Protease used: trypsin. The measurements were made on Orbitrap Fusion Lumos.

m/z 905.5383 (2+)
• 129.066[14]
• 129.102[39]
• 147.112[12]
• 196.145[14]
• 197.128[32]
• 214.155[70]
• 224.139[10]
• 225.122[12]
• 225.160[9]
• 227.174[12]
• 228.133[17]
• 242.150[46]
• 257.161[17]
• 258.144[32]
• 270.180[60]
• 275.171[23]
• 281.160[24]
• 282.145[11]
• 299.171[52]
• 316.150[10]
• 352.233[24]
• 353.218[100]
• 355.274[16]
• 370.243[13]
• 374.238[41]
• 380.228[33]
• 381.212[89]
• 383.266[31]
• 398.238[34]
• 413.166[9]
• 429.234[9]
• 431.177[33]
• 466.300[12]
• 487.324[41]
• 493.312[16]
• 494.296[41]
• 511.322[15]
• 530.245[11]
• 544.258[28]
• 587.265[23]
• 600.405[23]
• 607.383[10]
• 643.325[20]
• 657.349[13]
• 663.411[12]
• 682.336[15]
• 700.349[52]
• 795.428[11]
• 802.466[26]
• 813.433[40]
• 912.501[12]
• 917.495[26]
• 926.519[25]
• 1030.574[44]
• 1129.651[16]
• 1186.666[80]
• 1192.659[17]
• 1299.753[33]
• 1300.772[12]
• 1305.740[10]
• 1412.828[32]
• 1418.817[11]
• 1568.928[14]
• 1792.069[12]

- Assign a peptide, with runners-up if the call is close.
  QIGVLLGVLDSDIIVQK
Confidence: confident

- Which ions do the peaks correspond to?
  y1: 147.112
y2: 275.171
y3: 374.238
y4: 487.324
y5: 600.405
y7: 802.466
y8: 917.495
y9: 1030.574
y10: 1129.651
y11: 1186.666
y12: 1299.753
y13: 1412.828
y15: 1568.928
b2: 242.150
b3: 299.171
b4: 398.238
b5: 511.322
y1-18: 129.102
y2-18: 257.161
y2-17: 258.144
b2-18: 224.139
b2-17: 225.122
b3-18: 281.160
b3-17: 282.145
b4-18: 380.228
b4-17: 381.212
b5-18: 493.312
b5-17: 494.296
b6-17: 607.383
b7-18: 663.411
b12-18: 1192.659
b13-18: 1305.740
b14-18: 1418.817
a2: 214.155
a4: 370.243
int LL: 227.174
int VQ: 228.133
int IGV: 270.180
int LDS: 316.150
int IGVL: 383.266
int SDII: 429.234
int LDSD: 431.177

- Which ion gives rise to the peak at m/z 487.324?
  Ion: y4. m/z: 487.324. Corresponds to the last 4 residues (IVQK), charge 1+.

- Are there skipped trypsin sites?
  None present.

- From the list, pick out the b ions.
  b2, b3, b4 and b5.